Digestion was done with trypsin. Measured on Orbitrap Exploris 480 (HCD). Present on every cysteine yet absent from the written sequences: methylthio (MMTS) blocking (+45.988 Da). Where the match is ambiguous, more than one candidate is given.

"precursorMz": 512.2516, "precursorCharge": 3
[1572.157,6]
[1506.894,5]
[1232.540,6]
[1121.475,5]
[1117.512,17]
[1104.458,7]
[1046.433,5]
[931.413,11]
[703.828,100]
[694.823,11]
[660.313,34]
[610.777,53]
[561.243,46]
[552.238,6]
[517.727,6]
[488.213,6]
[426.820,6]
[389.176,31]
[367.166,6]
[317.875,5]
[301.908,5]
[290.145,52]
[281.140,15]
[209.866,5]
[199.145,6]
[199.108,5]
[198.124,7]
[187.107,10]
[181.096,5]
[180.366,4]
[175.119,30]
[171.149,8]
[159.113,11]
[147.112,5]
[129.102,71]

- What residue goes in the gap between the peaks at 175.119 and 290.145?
  Delta = 115.026; match: aspartate (D) (residue mass 115.027).

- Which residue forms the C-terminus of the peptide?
  Residue: arginine (R).

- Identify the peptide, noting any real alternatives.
  KSVVSAADTDRDDR
Est. probability: 99%

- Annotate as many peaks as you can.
  159.113 is internal-SV-CO, 171.149 is internal-VV-CO, 175.119 is y1, 187.107 is internal-SV, 198.124 is b2-H2O, 199.108 is b2-NH3, 199.145 is internal-VV, 281.140 is y4^2, 290.145 is y2, 389.176 is y6^2, 517.727 is y9^2, 552.238 is y10-H2O^2, 561.243 is y10^2, 610.777 is y11^2, 660.313 is y12^2, 694.823 is y13-H2O^2, 703.828 is y13^2, 1104.458 is y10-NH3, 1121.475 is y10

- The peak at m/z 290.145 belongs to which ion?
  m/z 290.145 = y2; the last 2 residues (DR), charge 1+.

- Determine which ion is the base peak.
  m/z 703.828 = y13^2; the last 13 residues (SVVSAADTDRDDR), charge 2+.